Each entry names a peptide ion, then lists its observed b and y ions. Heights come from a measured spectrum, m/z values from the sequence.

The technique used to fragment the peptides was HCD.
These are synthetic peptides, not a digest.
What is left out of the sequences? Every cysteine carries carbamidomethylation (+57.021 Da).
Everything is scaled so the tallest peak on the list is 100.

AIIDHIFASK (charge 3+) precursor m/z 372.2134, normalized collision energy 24
```
147.113 5.0 "y1",
185.128 11.0 "b2",
234.145 4.0 "y2",
305.182 4.0 "y3",
351.700 28.0 "y6++",
409.214 25.0 "y7++",
452.250 11.0 "y4",
465.756 100.0 "y8++",
522.298 14.0 "y9++",
565.334 9.0 "y5",
702.393 9.0 "y6",
817.420 11.0 "y7"
```

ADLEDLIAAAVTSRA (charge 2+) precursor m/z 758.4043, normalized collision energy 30
```
187.071 3.0 "b2",
246.156 3.0 "y2",
300.155 15.0 "b3",
333.188 7.0 "y3",
429.198 8.0 "b4",
434.236 18.0 "y4",
533.304 16.0 "y5",
544.225 18.0 "b5",
604.341 31.0 "y6",
657.309 24.0 "b6",
675.378 50.0 "y7",
746.416 100.0 "y8",
770.393 7.0 "b7",
841.430 4.0 "b8",
859.500 50.0 "y9",
912.467 3.0 "b9",
972.584 15.0 "y10",
983.504 2.0 "b10",
1087.611 22.0 "y11",
1216.653 9.0 "y12"
```

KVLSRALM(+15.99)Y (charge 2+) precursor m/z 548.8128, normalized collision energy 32
```
182.081 6.5 "y1",
228.171 9.7 "b2",
329.117 7.5 "y2",
341.255 3.2 "b3",
384.758 4.3 "b7++",
442.201 1.1 "y3",
458.276 10.7 "b8++",
584.388 2.2 "b5",
655.425 3.2 "b6",
669.339 3.2 "y5",
756.371 24.7 "y6",
768.509 8.6 "b7",
869.455 100.0 "y7",
915.544 3.2 "b8",
968.523 43.0 "y8"
```

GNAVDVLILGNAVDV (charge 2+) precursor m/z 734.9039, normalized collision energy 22
```
118.086 10.0 "y1",
172.072 5.0 "b2",
233.113 98.0 "y2",
243.109 26.0 "b3",
332.182 10.0 "y3",
342.177 47.0 "b4",
403.219 7.0 "y4",
457.204 29.0 "b5",
517.262 6.0 "y5",
556.273 57.0 "b6",
574.283 47.0 "y6",
669.357 35.0 "b7",
687.367 100.0 "y7",
782.441 57.0 "b8",
800.451 45.0 "y8",
895.525 51.0 "b9",
913.535 49.0 "y9",
1012.604 7.0 "y10",
1066.589 8.0 "b11",
1127.631 11.0 "y11",
1137.626 28.0 "b12",
1236.695 34.0 "b13",
1351.722 7.0 "b14"
```

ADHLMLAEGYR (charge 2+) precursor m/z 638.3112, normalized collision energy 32
```
175.119 9.0 "y1",
187.071 1.0 "b2",
324.130 75.0 "b3",
338.182 1.0 "y2",
395.204 14.0 "y3",
437.214 28.0 "b4",
524.246 8.0 "y4",
545.279 35.0 "y9++",
568.255 14.0 "b5",
595.283 27.0 "y5",
602.793 6.0 "y10++",
681.339 7.0 "b6",
708.367 35.0 "y6",
752.376 3.0 "b7",
839.408 100.0 "y7",
952.492 52.0 "y8",
1089.551 3.0 "y9"
```